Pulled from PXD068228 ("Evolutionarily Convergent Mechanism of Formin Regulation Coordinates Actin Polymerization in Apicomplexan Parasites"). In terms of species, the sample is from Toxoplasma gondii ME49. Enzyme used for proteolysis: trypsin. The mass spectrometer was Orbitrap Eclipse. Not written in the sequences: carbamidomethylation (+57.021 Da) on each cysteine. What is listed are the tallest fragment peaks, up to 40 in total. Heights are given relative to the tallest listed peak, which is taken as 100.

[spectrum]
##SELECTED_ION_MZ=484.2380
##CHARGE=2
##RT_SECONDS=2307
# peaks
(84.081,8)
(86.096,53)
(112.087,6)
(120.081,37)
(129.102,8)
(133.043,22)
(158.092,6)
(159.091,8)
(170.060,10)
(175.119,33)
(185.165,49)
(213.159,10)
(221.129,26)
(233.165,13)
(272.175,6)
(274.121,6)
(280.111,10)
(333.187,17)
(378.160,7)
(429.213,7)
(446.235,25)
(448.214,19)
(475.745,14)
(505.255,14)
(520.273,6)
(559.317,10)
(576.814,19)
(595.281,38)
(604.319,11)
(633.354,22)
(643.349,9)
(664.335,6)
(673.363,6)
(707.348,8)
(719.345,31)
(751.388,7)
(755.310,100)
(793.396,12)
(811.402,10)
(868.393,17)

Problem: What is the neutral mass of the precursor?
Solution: 966.461 Da, which is the difference m/z − 1.00728 multiplied by 2.

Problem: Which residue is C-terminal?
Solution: Arginine (R)

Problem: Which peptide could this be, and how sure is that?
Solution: VLCFDASR [confident]

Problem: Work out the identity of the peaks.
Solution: 175.12 (y1), 333.19 (y3), 448.21 (y4), 595.28 (y5), 755.31 (y6), 378.16 (y6++), 868.39 (y7), 213.16 (b2), 158.09 (y1-NH3), 185.17 (a2), 274.12 (int(LC)), 86.10 (immonium L/I), 112.09 (immonium R-NH3), 120.08 (immonium F), 133.04 (immonium C(cam))

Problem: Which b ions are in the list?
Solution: b2.